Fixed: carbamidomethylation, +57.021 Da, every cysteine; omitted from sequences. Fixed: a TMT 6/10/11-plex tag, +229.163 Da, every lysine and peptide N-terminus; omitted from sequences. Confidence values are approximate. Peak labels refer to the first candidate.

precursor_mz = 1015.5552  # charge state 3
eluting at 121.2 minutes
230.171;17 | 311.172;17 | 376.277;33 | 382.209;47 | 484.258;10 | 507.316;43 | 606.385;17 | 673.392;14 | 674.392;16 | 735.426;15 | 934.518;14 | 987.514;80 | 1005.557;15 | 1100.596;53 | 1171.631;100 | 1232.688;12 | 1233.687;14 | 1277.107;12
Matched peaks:
| m/z | ion |
|---|---|
| 376.277 | y_1 |
| 507.316 | y_2 |
| 606.385 | y_3 |
| 735.426 | y_4 |
| 934.518 | y_6 |
| 1005.557 | y_7 |
| 1232.688 | y_10 |
| 673.392 | b_4 |
| 987.514 | b_8 |
| 1100.596 | b_9 |
| 1171.631 | b_10 |
| 311.172 | int(PVN) |
| 382.209 | int(APVN) |
| 230.171 | tag ion |
| 1233.687 | y_10 iso1 |
Best candidate: LACVAAGDLAPVNAFIGGLAAQEVMK (90%)
PTMs: only the fixed ones | Monoisotopic mass: 3043.6604 Da | Mass error: -5.5 ppm | Share of listed intensity explained: 93% | Cleavages seen: 11 of 25 | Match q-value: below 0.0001 | From protein: E1 ubiquitin-activating enzyme (uba1, A0A8M2B975) | Precursor neutral mass: 3043.644 Da

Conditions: Sample: Danio rerio. Tissue homogenized in urea/thiourea/CHAPS/TEAB; TCEP reduction, iodoacetamide alkylation, overnight trypsin digestion; TMT-6plex labelling and pooling; nanoLC gradient 5–95% acetonitrile, data-dependent acquisition on Q Exactive. Experimental condition: material: testis; time: 21 days exposure. Proteins were digested with trypsin. Analysis was carried out on Q Exactive.